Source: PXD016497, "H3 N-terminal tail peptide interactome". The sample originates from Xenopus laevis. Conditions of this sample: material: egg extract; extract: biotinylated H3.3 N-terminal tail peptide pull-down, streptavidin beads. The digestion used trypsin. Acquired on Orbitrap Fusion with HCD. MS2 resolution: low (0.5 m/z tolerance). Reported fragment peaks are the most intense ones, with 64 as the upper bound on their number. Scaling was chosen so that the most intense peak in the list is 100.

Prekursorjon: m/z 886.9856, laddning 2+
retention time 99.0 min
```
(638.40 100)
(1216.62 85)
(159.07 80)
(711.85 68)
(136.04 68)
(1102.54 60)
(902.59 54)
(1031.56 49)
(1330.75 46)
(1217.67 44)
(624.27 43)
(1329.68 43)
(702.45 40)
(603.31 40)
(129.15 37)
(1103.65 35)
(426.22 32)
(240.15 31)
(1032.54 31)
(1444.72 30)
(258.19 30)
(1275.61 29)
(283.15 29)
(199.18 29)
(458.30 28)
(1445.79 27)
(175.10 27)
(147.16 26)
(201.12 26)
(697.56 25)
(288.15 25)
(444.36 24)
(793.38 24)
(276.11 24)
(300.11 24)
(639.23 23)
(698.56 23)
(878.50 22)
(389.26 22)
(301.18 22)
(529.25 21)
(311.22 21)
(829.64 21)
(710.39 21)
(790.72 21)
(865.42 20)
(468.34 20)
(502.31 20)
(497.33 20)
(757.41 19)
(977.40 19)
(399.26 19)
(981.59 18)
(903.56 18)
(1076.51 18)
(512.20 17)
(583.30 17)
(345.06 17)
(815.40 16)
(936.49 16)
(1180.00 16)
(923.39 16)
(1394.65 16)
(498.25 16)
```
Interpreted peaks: 129.15: a2 | 147.16: y1 | 240.15: b3-H2O | 258.19: b3 | 276.11: y2 | 311.22: b4-H2O | 389.26: y3 | 426.22: b5-H2O | 502.31: y4 | 529.25: a6 | 603.31: y5 | 702.45: y6 | 815.40: y7 | 902.59: y8 | 903.56: y8 isotope | 1031.56: y9 | 1032.54: y9 isotope | 1102.54: y10 | 1103.65: y10 isotope | 1216.62: y11 | 1217.67: y11 isotope | 1329.68: y12 | 1444.72: y13 | 1445.79: y13 isotope
Suggested sequence: VGTADLNAESLVTLLEK
Confidence: confident, 99%
Runners-up: none
Formula: C77H133N19O28 | Monoisotopic mass: 1771.9567 Da | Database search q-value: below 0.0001 | Residues whose order the peaks leave open: V1-T3